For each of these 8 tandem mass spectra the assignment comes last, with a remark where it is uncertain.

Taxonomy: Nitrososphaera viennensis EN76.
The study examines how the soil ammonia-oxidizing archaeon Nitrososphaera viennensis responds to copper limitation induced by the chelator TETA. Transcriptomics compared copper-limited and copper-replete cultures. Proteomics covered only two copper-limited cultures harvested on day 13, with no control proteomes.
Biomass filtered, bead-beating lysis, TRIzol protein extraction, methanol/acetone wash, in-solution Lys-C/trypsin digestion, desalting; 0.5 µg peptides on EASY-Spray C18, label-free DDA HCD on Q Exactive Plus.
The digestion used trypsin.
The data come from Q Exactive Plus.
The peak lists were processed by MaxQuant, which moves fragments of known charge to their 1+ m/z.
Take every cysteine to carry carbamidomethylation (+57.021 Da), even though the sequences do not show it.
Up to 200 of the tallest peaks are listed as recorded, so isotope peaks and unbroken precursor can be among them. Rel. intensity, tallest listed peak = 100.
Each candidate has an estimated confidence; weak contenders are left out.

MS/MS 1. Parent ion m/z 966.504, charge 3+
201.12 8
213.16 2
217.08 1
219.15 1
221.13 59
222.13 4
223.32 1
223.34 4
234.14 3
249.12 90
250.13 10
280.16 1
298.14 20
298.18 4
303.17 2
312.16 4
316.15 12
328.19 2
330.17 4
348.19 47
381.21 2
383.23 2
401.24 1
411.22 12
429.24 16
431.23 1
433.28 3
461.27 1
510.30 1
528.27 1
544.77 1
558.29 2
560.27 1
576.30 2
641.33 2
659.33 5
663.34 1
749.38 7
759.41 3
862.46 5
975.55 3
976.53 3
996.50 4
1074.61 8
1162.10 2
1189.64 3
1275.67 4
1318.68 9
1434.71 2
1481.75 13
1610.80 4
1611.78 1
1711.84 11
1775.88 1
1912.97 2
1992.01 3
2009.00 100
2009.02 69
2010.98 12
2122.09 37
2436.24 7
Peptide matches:
1) TFVIDTVIPSLTEYEDVLITREESK [very high]
Theoretical neutral mass: 2896.4957 Da; Protein match: Uncharacterized protein (NVIE_005330, A0A060HDC1); Taxon: Nitrososphaera viennensis; Stretches of unproven order: T1-F2, T6-V7, P9-L11, T20-E23, S24-K25
Fragment assignments: 201.12 [internal TV], 213.16 [internal VI], 217.08 [internal DT], 221.13 [a2], 222.13 [a2 13C], 234.14 [y2], 249.12 [b2], 250.13 [b2 13C], 280.16 [internal IPS-18], 298.14 [internal DTV-18], 298.18 [internal IPS], 312.16 [internal IDT-18], 316.15 [internal DTV], 328.19 [internal VID], 330.17 [internal IDT], 348.19 [b3], 429.24 [internal VIDT], 433.28 [a4], 461.27 [b4], 528.27 [internal PSLTE], 558.29 [b5-18], 576.30 [b5], 659.33 [b6-18], 749.38 [y6], 862.46 [y7], 975.55 [y8], 996.50 [y17-17^2], 1074.61 [y9], 1189.64 [y10], 1275.67 [y22^2], 1318.68 [y11], 1481.75 [y12], 1610.80 [y13], 1711.84 [y14], 2009.00 [y17], 2122.09 [y18]

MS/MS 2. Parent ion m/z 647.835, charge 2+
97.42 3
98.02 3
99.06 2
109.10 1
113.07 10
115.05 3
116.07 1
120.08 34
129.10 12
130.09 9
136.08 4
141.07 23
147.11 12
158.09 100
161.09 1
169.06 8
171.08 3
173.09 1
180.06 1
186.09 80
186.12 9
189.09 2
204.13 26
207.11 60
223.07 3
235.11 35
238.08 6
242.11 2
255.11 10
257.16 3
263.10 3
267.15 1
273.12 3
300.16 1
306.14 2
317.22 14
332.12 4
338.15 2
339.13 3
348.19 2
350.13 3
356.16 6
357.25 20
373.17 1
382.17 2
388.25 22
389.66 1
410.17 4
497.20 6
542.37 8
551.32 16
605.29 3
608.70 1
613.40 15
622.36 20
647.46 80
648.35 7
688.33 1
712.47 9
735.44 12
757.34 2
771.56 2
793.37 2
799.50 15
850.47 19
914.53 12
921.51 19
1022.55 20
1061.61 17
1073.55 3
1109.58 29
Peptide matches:
1) NASTADIAYALGK [very high]
Theoretical neutral mass: 1293.6565 Da; Protein match: Deoxyhypusine synthase (dys1, A0A060HMS3); Taxon: Nitrososphaera viennensis; Stretches of unproven order: N1-A2
Fragment assignments: 129.10 [y1-18], 130.09 [y1-17], 136.08 [immonium Y], 147.11 [y1], 158.09 [a2], 161.09 [internal ST-28], 169.06 [b2-17], 171.08 [internal ST-18], 173.09 [internal TA], 186.09 [b2], 186.12 [y2-18], 189.09 [internal ST], 204.13 [y2], 207.11 [internal AY-28], 235.11 [internal AY], 255.11 [b3-18], 273.12 [b3], 300.16 [internal ADI], 306.14 [internal AYA], 317.22 [y3], 348.19 [internal IAY], 356.16 [b4-18], 388.25 [y4], 551.32 [y5], 622.36 [y6], 735.44 [y7], 850.47 [y8], 921.51 [y9], 1022.55 [y10], 1109.58 [y11]

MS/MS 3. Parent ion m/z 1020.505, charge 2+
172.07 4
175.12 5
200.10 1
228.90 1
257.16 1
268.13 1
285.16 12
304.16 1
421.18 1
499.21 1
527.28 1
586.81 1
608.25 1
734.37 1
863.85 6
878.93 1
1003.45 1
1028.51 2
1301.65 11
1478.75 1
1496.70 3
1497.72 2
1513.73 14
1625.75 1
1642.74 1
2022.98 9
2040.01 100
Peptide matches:
1) NGIIEPDETTYAYLRER [high]
Theoretical neutral mass: 2038.9960 Da; Protein match: 3-isopropylmalate dehydratase large subunit (leuC2, A0A060HQ52); Taxon: Nitrososphaera viennensis; Stretches of unproven order: N1-G2, I4-E5, P6-D7, T9-R15
Fragment assignments: 172.07 [b2], 175.12 [y1], 257.16 [a3], 268.13 [b3-17], 285.16 [b3], 304.16 [y2], 527.28 [b5], 586.81 [y9^2], 1301.65 [y10], 1496.70 [y12-17], 1513.73 [y12], 1625.75 [y13-17], 2040.01 [p]

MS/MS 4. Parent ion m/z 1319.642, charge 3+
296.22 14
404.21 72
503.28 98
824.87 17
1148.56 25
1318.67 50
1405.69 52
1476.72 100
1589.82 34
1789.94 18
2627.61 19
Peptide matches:
1) MSQRVDNLCNSGTNAIATAYSLIASGLCDSALVVGAEK [low]
Fragment assignments: 404.21 [y4], 503.28 [y5], 824.87 [b15^2], 1148.56 [y11], 1405.69 [y14], 1476.72 [y15], 1589.82 [y16], 1789.94 [y18]

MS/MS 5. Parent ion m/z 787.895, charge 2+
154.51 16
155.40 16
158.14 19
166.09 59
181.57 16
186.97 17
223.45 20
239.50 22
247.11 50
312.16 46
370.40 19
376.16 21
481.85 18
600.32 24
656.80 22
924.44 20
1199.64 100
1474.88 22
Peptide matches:
1) VM(ox)EPGELDRLGTNK [low]
Fragment assignments: 247.11 [b2], 312.16 [b3-64], 376.16 [b3], 600.32 [y11^2], 1199.64 [y11]

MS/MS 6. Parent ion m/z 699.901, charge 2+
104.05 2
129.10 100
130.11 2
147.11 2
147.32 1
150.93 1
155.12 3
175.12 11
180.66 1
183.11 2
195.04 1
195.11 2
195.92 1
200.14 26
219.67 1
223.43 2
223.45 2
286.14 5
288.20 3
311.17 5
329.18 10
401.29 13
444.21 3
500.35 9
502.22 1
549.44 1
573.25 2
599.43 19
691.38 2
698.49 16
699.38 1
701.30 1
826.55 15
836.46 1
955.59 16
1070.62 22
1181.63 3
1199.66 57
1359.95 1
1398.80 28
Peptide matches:
1) AKEDEQVVVLLR [very high]
Theoretical neutral mass: 1397.7878 Da; Protein match: Uncharacterized protein (NVIE_004450, A0A060HH14); Taxon: Nitrososphaera viennensis; Stretches of unproven order: A1-K2, Q6-V7
Fragment assignments: 175.12 [y1], 183.11 [b2-17], 200.14 [b2], 288.20 [y2], 311.17 [b3-18], 329.18 [b3], 401.29 [y3], 444.21 [b4], 500.35 [y4], 502.22 [internal KEDE], 573.25 [b5], 599.43 [y5], 691.38 [p-17^2], 826.55 [y7], 955.59 [y8], 1070.62 [y9], 1199.66 [y10], 1398.80 [p]

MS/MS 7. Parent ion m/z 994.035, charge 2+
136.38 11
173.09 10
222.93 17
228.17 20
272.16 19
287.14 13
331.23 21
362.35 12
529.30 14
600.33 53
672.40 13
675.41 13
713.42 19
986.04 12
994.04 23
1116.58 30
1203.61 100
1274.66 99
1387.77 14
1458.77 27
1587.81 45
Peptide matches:
1) TAVKEAIASGMQQQNVALK [very high]
Theoretical neutral mass: 1986.0568 Da; Protein match: Uncharacterized protein (NVIE_004690, A0A060HH37); Taxon: Nitrososphaera viennensis; Stretches of unproven order: T1-A2, G10-Q13, Q14-V16, A17-K19
Fragment assignments: 173.09 [b2], 228.17 [internal VK], 272.16 [b3], 331.23 [y3], 529.30 [b5], 600.33 [b6], 672.40 [y6], 713.42 [b7], 994.04 [p^2], 1116.58 [y10], 1203.61 [y11], 1274.66 [y12], 1458.77 [y14], 1587.81 [y15]

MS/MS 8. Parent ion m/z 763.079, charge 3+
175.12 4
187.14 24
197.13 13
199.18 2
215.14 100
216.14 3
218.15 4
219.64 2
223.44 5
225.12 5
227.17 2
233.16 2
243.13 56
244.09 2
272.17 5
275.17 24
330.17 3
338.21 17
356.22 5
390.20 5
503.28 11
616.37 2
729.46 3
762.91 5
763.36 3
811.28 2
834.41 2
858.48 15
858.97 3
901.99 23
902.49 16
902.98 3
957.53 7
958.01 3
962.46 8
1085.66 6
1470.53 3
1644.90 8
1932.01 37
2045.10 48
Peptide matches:
1) EILESAGMQDKKVEIILDGAK [very high]
Theoretical neutral mass: 2286.2141 Da; Protein match: Putative pre-mRNA processing ribonucleoprotein, snoRNA-binding domain (NVIE_017460, A0A060HHE1); Taxon: Nitrososphaera viennensis; Stretches of unproven order: E1-I2, S5-A6, G7-K11, K12-V13, A20-K21
Fragment assignments: 199.18 [internal IL-28], 215.14 [a2], 216.14 [a2 13C], 218.15 [y2], 225.12 [b2-18], 227.17 [internal IL], 243.13 [b2], 244.09 [internal QD], 275.17 [y3], 330.17 [internal LES], 338.21 [b3-18], 356.22 [b3], 390.20 [y4], 503.28 [y5], 616.37 [y6], 729.46 [y7], 858.48 [y8], 901.99 [y17^2], 902.49 [y17^2 13C], 958.01 [y18-17^2], 1085.66 [y10], 1644.90 [y15], 1932.01 [y18], 2045.10 [y19]